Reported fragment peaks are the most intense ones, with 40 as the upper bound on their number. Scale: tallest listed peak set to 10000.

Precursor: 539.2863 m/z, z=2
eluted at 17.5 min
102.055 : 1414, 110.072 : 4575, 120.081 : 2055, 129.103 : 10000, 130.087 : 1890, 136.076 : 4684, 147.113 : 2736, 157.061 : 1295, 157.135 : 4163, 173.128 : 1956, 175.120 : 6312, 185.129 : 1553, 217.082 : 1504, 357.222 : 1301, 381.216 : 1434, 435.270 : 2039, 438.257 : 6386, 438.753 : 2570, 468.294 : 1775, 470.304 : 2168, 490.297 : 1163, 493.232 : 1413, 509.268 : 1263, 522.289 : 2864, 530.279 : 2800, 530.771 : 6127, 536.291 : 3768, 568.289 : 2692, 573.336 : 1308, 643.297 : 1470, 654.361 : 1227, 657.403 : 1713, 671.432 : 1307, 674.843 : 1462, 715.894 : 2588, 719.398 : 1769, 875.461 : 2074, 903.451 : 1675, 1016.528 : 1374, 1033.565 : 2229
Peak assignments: 110.072 immonium H | 120.081 immonium F | 175.120 y_1 | 435.270 y_3 | 438.257 y_6^2 | 530.279 precursor-H2O^2 | 530.771 precursor-NH3^2 | 643.297 b_5 | 719.398 y_5 | 875.461 a_7 | 903.451 b_7
Candidate: SDRFHFLR (fairly high)
Chemical formula: C49H72N16O12
Calculated monoisotopic mass: 1076.5516 Da
Backbone bonds with an ion: 4 of 7
Residues whose order the peaks leave open: S1-D2, F4-H5, F6-L7

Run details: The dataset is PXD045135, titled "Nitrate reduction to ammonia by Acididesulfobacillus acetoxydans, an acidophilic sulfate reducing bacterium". Species sampled: Acididesulfobacillus acetoxydans. The sample: strain: DSM 29876; material: cells; medium: anoxic basal medium with glycerol and yeast extract; time: mid-exponential phase; treatment: sulfate as electron acceptor (20 mM sulfate). The proteins were cleaved with trypsin. Fragmentation was carried out by HCD, with Orbitrap Exploris 480 as the instrument.